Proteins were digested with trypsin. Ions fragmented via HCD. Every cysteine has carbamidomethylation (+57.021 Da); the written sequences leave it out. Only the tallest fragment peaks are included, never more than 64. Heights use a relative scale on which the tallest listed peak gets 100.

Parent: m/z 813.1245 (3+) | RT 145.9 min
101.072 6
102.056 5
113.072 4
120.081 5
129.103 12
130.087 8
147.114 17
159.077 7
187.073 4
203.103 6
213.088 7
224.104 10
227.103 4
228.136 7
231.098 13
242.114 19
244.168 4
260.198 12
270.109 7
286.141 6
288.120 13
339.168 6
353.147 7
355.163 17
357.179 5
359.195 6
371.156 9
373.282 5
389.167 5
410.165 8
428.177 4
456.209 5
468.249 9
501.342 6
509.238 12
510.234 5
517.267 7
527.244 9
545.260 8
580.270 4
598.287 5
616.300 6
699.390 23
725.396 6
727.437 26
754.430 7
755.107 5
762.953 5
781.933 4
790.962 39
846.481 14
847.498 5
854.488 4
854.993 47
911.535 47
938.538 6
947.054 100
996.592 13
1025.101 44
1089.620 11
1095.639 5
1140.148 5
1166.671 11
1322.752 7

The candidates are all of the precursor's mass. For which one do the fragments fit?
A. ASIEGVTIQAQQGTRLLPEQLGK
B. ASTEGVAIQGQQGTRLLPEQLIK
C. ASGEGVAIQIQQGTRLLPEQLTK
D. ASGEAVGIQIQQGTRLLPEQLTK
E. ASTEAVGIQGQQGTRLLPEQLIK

Result: B, ASTEGVAIQGQQGTRLLPEQLIK. Ion matches (b and y): 3 for A, 17 for B, 3 for C, 3 for D and 14 for E.

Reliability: almost certain, 99%
What each peak is:
| m/z | ion |
|---|---|
| 147.11 | y1 |
| 260.20 | y2 |
| 373.28 | y3 |
| 501.34 | y4 |
| 727.44 | y6 |
| 790.96 | y14^2 |
| 854.99 | y15^2 |
| 911.54 | y16^2 |
| 947.05 | y17^2 |
| 996.59 | y18^2 |
| 1025.10 | y19^2 |
| 1089.62 | y20^2 |
| 1140.15 | y21^2 |
| 159.08 | b2 |
| 389.17 | b4 |
| 545.26 | b6 |
| 616.30 | b7 |
| 129.10 | y1-H2O |
| 130.09 | y1-NH3 |
| 846.48 | y15-NH3^2 |
| 938.54 | y17-NH3^2 |
| 242.11 | b3-H2O |
| 371.16 | b4-H2O |
| 428.18 | b5-H2O |
| 527.24 | b6-H2O |
| 598.29 | b7-H2O |
| 517.27 | a6 |
| 187.07 | internal-EG |
| 203.10 | internal-TE-CO |
| 213.09 | internal-TE-H2O |
| 227.10 | internal-PE |
| 228.14 | internal-GVA |
| 231.10 | internal-TE |
| 270.11 | internal-TEG-H2O |
| 286.14 | internal-EGV |
| 288.12 | internal-TEG |
| 355.16 | internal-PEQ |
| 357.18 | internal-EGVA |
| 468.25 | internal-LPEQ |
| 101.07 | imm Q |
| 102.06 | imm E |